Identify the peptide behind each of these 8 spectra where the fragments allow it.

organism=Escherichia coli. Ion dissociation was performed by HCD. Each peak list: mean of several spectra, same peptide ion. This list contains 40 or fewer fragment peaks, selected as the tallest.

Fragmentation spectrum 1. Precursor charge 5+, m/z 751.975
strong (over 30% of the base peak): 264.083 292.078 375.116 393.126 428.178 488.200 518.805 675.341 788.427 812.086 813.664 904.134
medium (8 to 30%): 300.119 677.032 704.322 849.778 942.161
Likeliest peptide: C(+57.02)MTIPSDQLYLPGHDYVDRVMIDNNRPPAVLR
Confidence in the match: 60%
Assignments: a2 264.083 | b2 292.078 | internal PSD 300.119 | b3-H2O 375.116 | b3 393.126 | internal PSDQ 428.178 | b4-H2O 488.200 | y9^2 518.805 | internal PSDQLY 704.322 | y21^3 812.086 | y22^3 849.778 | y23^3 904.134

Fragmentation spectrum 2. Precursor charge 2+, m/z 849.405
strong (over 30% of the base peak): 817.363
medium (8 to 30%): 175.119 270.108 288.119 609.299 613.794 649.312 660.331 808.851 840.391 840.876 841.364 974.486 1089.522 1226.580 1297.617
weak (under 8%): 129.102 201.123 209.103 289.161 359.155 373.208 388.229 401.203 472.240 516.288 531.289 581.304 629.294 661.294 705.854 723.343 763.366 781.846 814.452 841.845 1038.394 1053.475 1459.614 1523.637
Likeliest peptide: ATDIAHN(+0.98)C(+57.02)GLQQVNR
Confidence in the match: 99%
Explained intensity: 51%
Assignments: y1 175.119 | internal AH 209.103 | b3-H2O 270.108 | b3 288.119 | y2 289.161 | a4 373.208 | y3 388.229 | b4 401.203 | b5 472.240 | y4 516.288 | a6 581.304 | b6 609.299 | y10^2 613.794 | y11^2 649.312 | y12^2 705.854 | y13^2 763.366 | y7 814.452 | prec-H2O^2 840.391 | y8 974.486 | y9 1089.522 | y10 1226.580 | y11 1297.617

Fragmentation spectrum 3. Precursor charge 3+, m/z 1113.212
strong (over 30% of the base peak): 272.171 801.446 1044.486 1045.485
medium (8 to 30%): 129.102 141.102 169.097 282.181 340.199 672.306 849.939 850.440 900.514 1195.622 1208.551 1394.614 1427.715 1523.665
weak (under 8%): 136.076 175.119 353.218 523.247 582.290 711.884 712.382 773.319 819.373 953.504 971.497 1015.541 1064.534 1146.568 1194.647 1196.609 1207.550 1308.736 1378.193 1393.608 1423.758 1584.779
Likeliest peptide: APLAN(+0.98)N(+0.98)GSVLEQSTPN(+0.98)KWPEWDVPGGQLTTK
Confidence in the match: 90%
Explained intensity: 28%
Assignments: y1-H2O 129.102 | a2 141.102 | b2 169.097 | b3 282.181 | b4 353.218 | y8 801.446 | y9 900.514 | y10 1015.541 | y25^2 1378.193 | y13 1427.715

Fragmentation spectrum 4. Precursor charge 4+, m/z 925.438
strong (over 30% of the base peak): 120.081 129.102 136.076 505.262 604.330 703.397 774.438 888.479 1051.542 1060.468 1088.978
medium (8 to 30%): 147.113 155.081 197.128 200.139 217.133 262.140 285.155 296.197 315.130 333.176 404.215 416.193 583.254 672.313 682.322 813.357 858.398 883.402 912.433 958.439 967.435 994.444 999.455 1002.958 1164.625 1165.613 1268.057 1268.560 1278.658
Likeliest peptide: C(+39.99)DKPVVMVGAM(+15.99)RPSTSMSADGPFNLYNAVVTAADK
Confidence in the match: 90%
Could also be: C(+39.99)DKPVVMVGAMRPSTSM(+15.99)SADGPFNLYNAVVTAADK (5%)
The doubt is over which residue is modified.
Explained intensity: 93%
Assignments under the best match: Imm-F 120.081 | y1-H2O 129.102 | Imm-Y 136.076 | y1 147.113 | internal GP 155.081 | internal PV 197.128 | y2 262.140 | internal NAV 285.155 | internal PVV 296.197 | y3 333.176 | y4 404.215 | internal GPFN 416.193 | y5 505.262 | b5 583.254 | y6 604.330 | b12^2 672.313 | b6 682.322 | y7 703.397 | y8 774.438 | b7 813.357 | b16^2 858.398 | b25^3 883.402 | y9 888.479 | b8 912.433 | b18^2 967.435 | b19-NH3^2 994.444 | b28^3 999.455 | b19^2 1002.958 | y10 1051.542 | b20^2 1060.468 | b21^2 1088.978 | y11 1164.625 | y11 M+1 1165.613 | b24^2 1268.057 | b24^2 M+1 1268.560 | y12 1278.658

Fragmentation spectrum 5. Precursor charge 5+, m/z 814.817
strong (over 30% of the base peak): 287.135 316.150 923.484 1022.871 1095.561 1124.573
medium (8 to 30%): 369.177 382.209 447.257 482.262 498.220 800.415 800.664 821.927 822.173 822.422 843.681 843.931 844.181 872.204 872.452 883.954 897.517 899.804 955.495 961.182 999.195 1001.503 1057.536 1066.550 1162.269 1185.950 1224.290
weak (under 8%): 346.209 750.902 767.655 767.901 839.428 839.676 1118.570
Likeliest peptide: AQSLDALSSMANIAGYRAIVEAAHEFGRFFTGQITAAGK
Confidence in the match: 90%
Explained intensity: 64%
Assignments: b3 287.135 | internal SLD 316.150 | y4 346.209 | b4-H2O 382.209 | y5 447.257 | b5-NH3 498.220 | y14^2 750.902 | y16^2 883.954 | y25^3 899.804 | y26^3 923.484 | y27^3 961.182 | y28^3 999.195 | y29^3 1022.871 | y30^3 1066.550 | y31^3 1095.561 | y32^3 1124.573 | y33^3 1162.269 | y34^3 1185.950 | y35^3 1224.290

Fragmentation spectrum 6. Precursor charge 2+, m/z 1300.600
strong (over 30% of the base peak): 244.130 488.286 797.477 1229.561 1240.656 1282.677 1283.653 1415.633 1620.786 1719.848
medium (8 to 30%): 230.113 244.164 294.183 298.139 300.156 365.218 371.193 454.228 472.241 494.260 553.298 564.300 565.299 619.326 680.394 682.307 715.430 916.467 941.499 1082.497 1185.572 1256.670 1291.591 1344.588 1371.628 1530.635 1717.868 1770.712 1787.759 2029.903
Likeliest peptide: DAIATVNKQEDAN(+0.98)FSNNAMAEAFK
Confidence in the match: 99%
Explained intensity: 41%
Assignments: y2 294.183 | b3 300.156 | y3 365.218 | b4 371.193 | b5-H2O 454.228 | b5 472.241 | y4 494.260 | b6-H2O 553.298 | y5 565.299 | b9 941.499 | y10 1082.497 | b11 1185.572 | y11 1229.561 | prec-H2O^2 1291.591 | y12 1344.588 | b13 1371.628 | y13 1415.633 | y14 1530.635 | y16-NH3 1770.712 | y16 1787.759 | y18 2029.903

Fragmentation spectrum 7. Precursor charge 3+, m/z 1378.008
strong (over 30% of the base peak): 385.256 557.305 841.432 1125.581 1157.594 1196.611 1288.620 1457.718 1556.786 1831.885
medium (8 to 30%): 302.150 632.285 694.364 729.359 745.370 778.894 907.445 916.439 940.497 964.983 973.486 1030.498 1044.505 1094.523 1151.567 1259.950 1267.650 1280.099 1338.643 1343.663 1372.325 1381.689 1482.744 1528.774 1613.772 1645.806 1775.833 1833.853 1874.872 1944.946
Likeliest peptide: C(+39.99)LVPFGLHHIWNVPFQMQIGEYTNAAGQVFHGDIPR
Confidence in the match: 99%
Explained intensity: 89%
Assignments: internal PFG 302.150 | y3 385.256 | y5 557.305 | internal PFQMQ 632.285 | y6 694.364 | b12^2 729.359 | internal PFQMQI 745.370 | b13^2 778.894 | y7 841.432 | b8 907.445 | y17^2 916.439 | y8 940.497 | b16^2 964.983 | b17^2 1030.498 | b9 1044.505 | b18^2 1094.523 | y10 1125.581 | b10 1157.594 | y11 1196.611 | y12 1267.650 | y23-NH3^2 1280.099 | y23^2 1288.620 | b11 1343.663 | prec-NH3^3 1372.325 | y13 1381.689 | b12 1457.718 | y14 1482.744 | a13 1528.774 | b13 1556.786 | y15 1645.806 | y17 1831.885 | y18 1944.946

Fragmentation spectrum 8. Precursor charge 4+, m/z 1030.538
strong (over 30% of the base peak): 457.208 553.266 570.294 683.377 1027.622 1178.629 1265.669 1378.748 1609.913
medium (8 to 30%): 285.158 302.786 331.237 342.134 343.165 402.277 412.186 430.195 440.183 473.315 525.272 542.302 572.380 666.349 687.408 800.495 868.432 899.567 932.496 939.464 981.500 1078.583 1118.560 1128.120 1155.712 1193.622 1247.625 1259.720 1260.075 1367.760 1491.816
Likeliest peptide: DINSLTSHLHEKDFLLTWEQ(+0.98)TPDELKQVLDVAAALK
Confidence in the match: 90%
Explained intensity: 39%
Assignments: y3 331.237 | internal PDE 342.134 | b3 343.165 | y4 402.277 | b4-H2O 412.186 | b4 430.195 | y5 473.315 | b5-H2O 525.272 | y6 572.380 | y7 687.408 | y8 800.495 | b8 868.432 | y9 899.567 | b16^2 932.496 | b9 981.500 | y10 1027.622 | b10 1118.560 | y11 1155.712 | b11 1247.625 | y15 1609.913